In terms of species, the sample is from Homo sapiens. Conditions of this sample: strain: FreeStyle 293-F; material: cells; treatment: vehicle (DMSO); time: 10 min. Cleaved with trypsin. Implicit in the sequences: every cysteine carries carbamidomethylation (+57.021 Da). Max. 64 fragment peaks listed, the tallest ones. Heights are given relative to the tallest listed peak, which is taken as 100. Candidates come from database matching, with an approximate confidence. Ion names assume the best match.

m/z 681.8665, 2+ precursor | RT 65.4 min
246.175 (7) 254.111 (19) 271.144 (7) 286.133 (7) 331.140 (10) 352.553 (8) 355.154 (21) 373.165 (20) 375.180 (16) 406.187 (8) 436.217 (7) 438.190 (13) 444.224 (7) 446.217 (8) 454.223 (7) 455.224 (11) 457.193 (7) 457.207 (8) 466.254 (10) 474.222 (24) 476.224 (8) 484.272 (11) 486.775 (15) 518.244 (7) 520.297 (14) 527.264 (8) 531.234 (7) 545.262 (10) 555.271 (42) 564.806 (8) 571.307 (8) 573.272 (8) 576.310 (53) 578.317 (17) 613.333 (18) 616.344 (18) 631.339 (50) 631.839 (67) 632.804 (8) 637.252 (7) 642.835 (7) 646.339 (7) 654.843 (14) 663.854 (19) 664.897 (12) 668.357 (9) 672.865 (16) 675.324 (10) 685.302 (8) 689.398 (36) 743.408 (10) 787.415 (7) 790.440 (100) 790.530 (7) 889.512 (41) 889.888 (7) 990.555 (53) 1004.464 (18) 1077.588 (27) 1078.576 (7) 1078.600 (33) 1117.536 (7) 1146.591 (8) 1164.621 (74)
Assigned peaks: y7 790.44 | y11 1164.62 | y12²⁺ 13C 631.84 | y5 576.31 | y9 990.56 | y12²⁺ 631.34 | b6-H2O 555.27 | y8 889.51 | y6 689.40 | y10 13C 1078.60 | y10 1077.59 | b5 474.22 | b4-H2O 355.15 | b4 373.17 | b10 1004.46 | parent-H2O²⁺ 672.87 | y9-H2O²⁺ 486.78 | internal-LGC 331.14 | b6 573.27 | a5 446.22 | y11-H2O 1146.59 | b3 286.13 | y2 246.18 | b11 1117.54 | internal-LGCL 444.22 | b8 787.42
Best candidate: TPSSTVTLGCLVK (confident, 99%)
Modifications: only the fixed ones
Theoretical neutral mass: 1361.7225 Da
Matched intensity: 66%
Bonds covered: 10 of 12
Measured neutral mass: 1361.718 Da
Stretches of unproven order: G9-C10, V12-K13